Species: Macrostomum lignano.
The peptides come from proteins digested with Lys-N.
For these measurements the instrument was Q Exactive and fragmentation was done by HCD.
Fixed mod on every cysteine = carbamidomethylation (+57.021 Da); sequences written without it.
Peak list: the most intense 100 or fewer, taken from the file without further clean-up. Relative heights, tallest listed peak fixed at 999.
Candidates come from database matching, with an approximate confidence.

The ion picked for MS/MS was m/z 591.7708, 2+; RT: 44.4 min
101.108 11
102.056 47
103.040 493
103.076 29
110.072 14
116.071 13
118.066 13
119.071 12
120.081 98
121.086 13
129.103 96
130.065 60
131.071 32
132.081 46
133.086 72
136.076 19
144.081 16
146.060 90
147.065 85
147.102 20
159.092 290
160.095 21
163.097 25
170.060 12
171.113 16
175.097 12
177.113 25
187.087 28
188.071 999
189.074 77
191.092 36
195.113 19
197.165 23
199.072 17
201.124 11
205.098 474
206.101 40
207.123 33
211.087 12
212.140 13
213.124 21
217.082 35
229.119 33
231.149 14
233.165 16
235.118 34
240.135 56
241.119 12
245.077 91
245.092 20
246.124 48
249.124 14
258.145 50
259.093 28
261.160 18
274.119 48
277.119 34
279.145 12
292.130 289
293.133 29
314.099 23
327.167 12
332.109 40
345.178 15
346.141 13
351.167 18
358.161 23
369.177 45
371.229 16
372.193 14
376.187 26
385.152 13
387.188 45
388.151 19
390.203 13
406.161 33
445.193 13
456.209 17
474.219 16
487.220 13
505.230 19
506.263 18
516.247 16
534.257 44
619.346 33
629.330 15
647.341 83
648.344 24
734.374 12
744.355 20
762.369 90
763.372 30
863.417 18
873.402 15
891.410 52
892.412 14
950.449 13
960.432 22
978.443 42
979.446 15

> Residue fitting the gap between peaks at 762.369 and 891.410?
The residue mass of glutamate (E) is 129.043, which matches the gap of 129.041.

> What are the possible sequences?
KEEFLDESW
Certainty: confident

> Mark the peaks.
101.108 → a1+
102.056 → immonium E
120.081 → immonium F
121.086 → immonium F isotope
159.092 → immonium W
160.095 → immonium W isotope
187.087 → y1-H2O+
205.098 → y1+
206.101 → y1+ isotope
240.135 → b2-H2O+
241.119 → b2-NH3+
258.145 → b2+
274.119 → y2-H2O+
292.130 → y2+
293.133 → y2+ isotope
314.099 → internal DES-H2O
332.109 → internal DES
358.161 → internal LDE
369.177 → b3-H2O+
372.193 → internal EFL-H2O
376.187 → internal FLD
387.188 → b3+
388.151 → internal EEF-H2O
390.203 → internal EFL
406.161 → internal EEF
445.193 → internal LDES
505.230 → internal EFLD
506.263 → a4+
516.247 → b4-H2O+
534.257 → b4+
619.346 → a5+
629.330 → b5-H2O+
647.341 → b5+
648.344 → b5+ isotope
734.374 → a6+
744.355 → b6-H2O+
762.369 → b6+
763.372 → b6+ isotope
863.417 → a7+
873.402 → b7-H2O+
891.410 → b7+
892.412 → b7+ isotope
950.449 → a8+
960.432 → b8-H2O+
978.443 → b8+
979.446 → b8+ isotope

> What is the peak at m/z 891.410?
m/z 891.410, ion b7+, the first 7 residues (KEEFLDE), charge 1+.

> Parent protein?
Calreticulin (BOX15_Mlig004264g3, A0A267FN87), residues 22 to 30; the same sequence is also encoded elsewhere (other genes: 4).